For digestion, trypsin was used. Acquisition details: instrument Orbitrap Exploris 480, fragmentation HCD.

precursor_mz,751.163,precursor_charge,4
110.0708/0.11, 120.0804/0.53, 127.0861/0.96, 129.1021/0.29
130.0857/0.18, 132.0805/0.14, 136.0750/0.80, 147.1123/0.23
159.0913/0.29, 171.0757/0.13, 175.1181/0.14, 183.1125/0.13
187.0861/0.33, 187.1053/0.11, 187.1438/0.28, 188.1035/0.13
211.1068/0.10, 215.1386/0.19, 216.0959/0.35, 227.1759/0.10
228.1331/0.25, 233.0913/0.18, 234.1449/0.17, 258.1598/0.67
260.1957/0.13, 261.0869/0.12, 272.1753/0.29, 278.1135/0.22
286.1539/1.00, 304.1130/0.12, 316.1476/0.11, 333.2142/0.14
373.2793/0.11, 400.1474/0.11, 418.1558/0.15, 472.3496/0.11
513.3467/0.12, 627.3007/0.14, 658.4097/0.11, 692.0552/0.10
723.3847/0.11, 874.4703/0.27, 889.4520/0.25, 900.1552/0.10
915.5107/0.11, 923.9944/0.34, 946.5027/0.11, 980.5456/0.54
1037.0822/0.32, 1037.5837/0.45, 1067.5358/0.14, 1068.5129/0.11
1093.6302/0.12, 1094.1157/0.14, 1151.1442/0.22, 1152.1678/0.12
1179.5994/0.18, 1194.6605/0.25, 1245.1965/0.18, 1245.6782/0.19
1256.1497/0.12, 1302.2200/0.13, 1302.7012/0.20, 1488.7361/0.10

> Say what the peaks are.
147.1123 is y1, 260.1957 is y2, 373.2793 is y3, 187.1438 is y3^2, 472.3496 is y4, 658.4097 is y6, 874.4703 is y15^2, 923.9944 is y16^2, 980.5456 is y17^2, 1037.0822 is y18^2, 1093.6302 is y19^2, 1151.1442 is y20^2, 1194.6605 is y21^2, 1245.1965 is y22^2, 1302.2200 is y23^2, 286.1539 is b2, 129.1021 is y1-H2O, 130.0857 is y1-NH3, 258.1598 is a2, 188.1035 is internal NT-CO, 216.0959 is internal NT, 227.1759 is internal II, 228.1331 is internal IN, 304.1130 is internal TSD, 316.1476 is internal SDI, 418.1558 is internal NTSD, 136.0750 is imm Y, 159.0913 is imm W, 1037.5837 is y18^2+i

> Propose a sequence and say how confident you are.
VWINTSDIILVGLRDYQDNKADVILK
Certainty: 99%

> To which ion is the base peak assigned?
At m/z 286.1539 the ion is b2, which denotes the first 2 residues (VW), charge 1+.